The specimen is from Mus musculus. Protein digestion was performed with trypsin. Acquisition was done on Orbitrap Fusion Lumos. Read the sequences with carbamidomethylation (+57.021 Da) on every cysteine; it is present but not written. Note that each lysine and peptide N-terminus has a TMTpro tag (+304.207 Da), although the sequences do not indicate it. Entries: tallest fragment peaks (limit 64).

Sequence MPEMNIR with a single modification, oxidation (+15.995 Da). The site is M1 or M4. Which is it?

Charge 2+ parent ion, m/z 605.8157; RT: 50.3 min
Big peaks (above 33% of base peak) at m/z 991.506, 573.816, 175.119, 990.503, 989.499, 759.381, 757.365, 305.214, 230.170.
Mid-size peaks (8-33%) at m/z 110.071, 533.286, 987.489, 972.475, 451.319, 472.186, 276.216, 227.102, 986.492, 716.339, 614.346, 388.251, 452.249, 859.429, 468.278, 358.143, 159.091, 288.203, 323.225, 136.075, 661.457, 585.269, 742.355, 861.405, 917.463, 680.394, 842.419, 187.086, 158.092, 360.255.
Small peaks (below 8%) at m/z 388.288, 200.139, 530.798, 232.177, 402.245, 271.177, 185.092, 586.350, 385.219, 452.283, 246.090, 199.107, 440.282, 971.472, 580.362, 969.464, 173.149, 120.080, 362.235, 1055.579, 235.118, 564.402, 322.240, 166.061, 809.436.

Position of the modification: M1. Written out: M[+15.9949]PEMNIR. Modification at M1 explains b1+ at 452.249, y4+ at 533.286 and y6+ at 759.381; modification at M4 does not.

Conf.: very high
Fragment assignments: 573.816 = parent-CH4SO++ | 175.119 = y1+ | 759.381 = y6+ | 305.214 = intact tag | 533.286 = y4+ | 614.346 = b3-CH4SO+ | 452.249 = b1+ | 859.429 = b5-CH4SO+ | 288.203 = y2+ | 742.355 = y6-NH3+ | 158.092 = y1-NH3+ | 402.245 = y3+ | 271.177 = y2-NH3+ | 385.219 = y3-NH3+